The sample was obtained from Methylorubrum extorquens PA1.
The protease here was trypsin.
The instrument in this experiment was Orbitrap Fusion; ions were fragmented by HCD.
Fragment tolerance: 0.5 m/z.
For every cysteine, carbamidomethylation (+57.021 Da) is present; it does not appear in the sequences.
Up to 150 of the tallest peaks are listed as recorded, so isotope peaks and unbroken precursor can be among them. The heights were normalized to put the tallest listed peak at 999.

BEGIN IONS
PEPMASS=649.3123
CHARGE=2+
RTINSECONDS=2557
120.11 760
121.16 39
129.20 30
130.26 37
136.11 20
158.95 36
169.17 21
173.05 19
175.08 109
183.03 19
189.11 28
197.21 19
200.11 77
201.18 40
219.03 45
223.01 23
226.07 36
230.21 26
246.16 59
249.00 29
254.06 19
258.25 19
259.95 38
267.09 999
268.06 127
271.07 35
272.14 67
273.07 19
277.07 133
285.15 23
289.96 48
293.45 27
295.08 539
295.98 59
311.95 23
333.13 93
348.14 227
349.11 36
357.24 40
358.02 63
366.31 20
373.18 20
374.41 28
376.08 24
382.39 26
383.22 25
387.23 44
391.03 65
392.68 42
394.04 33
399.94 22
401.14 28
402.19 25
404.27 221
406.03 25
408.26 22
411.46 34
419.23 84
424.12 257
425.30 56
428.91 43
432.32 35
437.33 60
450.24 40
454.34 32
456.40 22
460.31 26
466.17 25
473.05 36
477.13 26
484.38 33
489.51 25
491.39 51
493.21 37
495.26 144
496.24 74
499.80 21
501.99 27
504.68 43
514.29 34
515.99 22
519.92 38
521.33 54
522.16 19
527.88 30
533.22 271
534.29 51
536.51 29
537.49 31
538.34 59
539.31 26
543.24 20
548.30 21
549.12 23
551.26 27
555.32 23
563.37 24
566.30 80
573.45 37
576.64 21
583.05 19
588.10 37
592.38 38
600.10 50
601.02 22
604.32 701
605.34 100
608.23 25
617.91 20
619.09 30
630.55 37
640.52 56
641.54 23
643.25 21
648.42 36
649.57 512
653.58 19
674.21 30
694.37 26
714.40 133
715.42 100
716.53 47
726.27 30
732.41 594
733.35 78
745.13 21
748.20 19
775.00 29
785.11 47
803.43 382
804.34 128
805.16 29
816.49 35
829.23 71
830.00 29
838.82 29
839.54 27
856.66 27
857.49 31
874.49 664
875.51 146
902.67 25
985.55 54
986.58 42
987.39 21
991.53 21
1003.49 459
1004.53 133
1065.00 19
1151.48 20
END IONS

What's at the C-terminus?
R = arginine.

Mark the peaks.
y1 +R at 175.08, y2 +A at 246.16, y3 +S at 333.13, y4 +A at 404.27, y5 +E at 533.22, y6 +A at 604.32, y7 +Q at 732.41, y8 +A at 803.43, y9 +A at 874.49, y10 +E at 1003.49, b2 +FF at 295.08, b3 +E at 424.12, b4 +A at 495.26, b5 +A at 566.30, b6 +Q at 694.37, y4-NH3 at 387.23, y7-H2O at 714.40, b2-H2O at 277.07, b5-H2O at 548.30, a2 at 267.09, b3 13C at 425.30, y5 13C at 534.29, y6 13C at 605.34, y7 13C at 733.35, y8 13C at 804.34, y9 13C at 875.51, y10 13C at 1004.53

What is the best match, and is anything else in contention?
#1 FFEAAQAEASAR | almost certain

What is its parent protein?
Putative extracellular solute-binding protein, putative sulfonate-binding protein (TK0001_2377, A0A2N9ANT0), residues 349 to 360; the same sequence is also encoded elsewhere (other genes: 1).